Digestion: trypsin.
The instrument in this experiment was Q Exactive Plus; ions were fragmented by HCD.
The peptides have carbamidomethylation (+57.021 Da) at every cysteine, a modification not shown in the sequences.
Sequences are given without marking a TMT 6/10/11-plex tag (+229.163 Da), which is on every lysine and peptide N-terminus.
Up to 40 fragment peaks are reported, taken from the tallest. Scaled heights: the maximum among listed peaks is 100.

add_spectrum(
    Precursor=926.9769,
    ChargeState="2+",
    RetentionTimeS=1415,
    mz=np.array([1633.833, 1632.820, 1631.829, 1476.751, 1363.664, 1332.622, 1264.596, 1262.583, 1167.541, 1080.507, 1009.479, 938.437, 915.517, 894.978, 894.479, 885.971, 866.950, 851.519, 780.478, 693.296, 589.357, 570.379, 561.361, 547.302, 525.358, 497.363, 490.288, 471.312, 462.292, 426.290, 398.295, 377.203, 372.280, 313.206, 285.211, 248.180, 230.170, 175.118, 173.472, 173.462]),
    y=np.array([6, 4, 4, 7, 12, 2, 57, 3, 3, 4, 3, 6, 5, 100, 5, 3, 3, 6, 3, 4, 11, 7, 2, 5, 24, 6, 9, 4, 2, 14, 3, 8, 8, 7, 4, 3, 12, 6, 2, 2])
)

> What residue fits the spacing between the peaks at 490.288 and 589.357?
The difference is 99.069, which corresponds to valine (V), residue mass 99.068.

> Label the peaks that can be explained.
y1 at 175.118, y8 at 938.437, y9 at 1009.479, y10 at 1080.507, y11 at 1167.541, y12 at 1264.596, y13 at 1363.664, b1 at 377.203, b2 at 490.288, b3 at 589.357, b7 at 915.517, b12 at 1476.751, b2-64 at 426.290, b3-64 at 525.358, b6-64 at 780.478, b7-64 at 851.519, a2 at 462.292, a3 at 561.361, precursor-64^2 at 894.978, tag ion at 230.170

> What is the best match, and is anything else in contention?
M(+15.99)IVPSAAPTFSEAMR, probability 0.99

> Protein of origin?
Enolase (CTHT_0067300, G0SGR6, Chaetomium thermophilum), residues 170 to 184.

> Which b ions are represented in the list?
b1, b2, b3, b7 and b12.

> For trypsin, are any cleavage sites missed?
The peptide contains none.